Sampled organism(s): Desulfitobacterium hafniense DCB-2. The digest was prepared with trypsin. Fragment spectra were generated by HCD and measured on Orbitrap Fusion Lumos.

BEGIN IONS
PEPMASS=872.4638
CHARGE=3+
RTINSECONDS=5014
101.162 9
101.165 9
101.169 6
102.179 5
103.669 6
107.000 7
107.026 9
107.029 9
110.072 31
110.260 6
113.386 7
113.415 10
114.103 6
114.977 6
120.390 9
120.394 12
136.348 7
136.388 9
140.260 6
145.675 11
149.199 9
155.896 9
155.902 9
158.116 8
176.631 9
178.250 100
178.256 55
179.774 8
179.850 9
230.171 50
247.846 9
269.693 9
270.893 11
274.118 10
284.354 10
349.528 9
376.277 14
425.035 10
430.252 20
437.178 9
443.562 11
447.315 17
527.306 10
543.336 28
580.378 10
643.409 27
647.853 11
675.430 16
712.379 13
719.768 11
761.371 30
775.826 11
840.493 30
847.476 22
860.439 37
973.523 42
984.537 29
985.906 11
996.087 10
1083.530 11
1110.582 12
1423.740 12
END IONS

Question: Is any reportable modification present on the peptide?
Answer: Yes; a TMT 6/10/11-plex tag on the N-terminus and a TMT 6/10/11-plex tag on K19.

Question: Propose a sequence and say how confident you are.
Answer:
- [+229.1629]-ESWEVIHAIEAHHGDVEAK[+229.1629] (99%)

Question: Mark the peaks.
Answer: 110.072 [imm. H] | 230.171 [tag ion] | 376.277 [y1] | 447.315 [y2] | 647.853 [b9^2+] | 675.430 [y4] | 712.379 [b10^2+] | 761.371 [b4] | 847.476 [y6] | 860.439 [b5] | 973.523 [b6] | 984.537 [y7] | 1110.582 [b7] | 1423.740 [b10]

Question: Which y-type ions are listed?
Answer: y1, y2, y4, y6 and y7.

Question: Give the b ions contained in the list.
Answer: b4, b5, b6, b7, b9 and b10.

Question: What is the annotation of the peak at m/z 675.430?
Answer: m/z 675.430 represents y4, namely the last 4 residues (VEAK), charge 1+.